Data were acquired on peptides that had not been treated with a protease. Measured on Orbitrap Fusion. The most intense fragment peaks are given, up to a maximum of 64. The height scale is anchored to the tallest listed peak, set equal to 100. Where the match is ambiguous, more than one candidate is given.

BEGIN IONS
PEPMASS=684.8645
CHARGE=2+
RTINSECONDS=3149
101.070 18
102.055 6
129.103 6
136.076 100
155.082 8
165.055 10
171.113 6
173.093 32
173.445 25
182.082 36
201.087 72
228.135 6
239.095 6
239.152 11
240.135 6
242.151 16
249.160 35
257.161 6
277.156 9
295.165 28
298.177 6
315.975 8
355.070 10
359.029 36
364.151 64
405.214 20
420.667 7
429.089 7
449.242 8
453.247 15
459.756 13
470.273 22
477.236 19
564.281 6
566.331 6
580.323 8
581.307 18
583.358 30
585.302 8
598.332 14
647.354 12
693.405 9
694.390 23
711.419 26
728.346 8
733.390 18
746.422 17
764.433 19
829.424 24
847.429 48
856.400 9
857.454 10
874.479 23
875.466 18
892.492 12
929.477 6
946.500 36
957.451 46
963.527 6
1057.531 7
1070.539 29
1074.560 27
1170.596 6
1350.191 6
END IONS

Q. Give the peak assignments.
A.
* 101.070 = Q immonium
* 102.055 = E immonium
* 136.076 = Y immonium
* 173.093 = a2
* 182.082 = y1
* 201.087 = b2
* 228.135 = int(VQ)
* 242.151 = int(IQ)
* 257.161 = int(QK)
* 277.156 = y2-H2O
* 295.165 = y2
* 364.151 = b3
* 405.214 = y3-H2O
* 449.242 = a4
* 470.273 = int(QKNV)
* 477.236 = b4
* 733.390 = b6
* 764.433 = y6
* 829.424 = b7-H2O
* 847.429 = b7
* 875.466 = y7-NH3
* 892.492 = y7
* 929.477 = b8-NH3
* 946.500 = b8
* 1057.531 = b9-NH3
* 1074.560 = b9

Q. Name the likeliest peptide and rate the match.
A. AEYIQKNVQLY - 0.99

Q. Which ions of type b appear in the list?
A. b2, b3, b4, b6, b7, b8 and b9.

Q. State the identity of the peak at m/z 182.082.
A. m/z 182.082 is labelled y1, which refers to the last residue (Y), charge 1+.

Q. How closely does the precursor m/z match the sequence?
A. +4.3 ppm, based on a calculated m/z of 684.8615.

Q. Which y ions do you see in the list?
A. y1, y2, y6 and y7.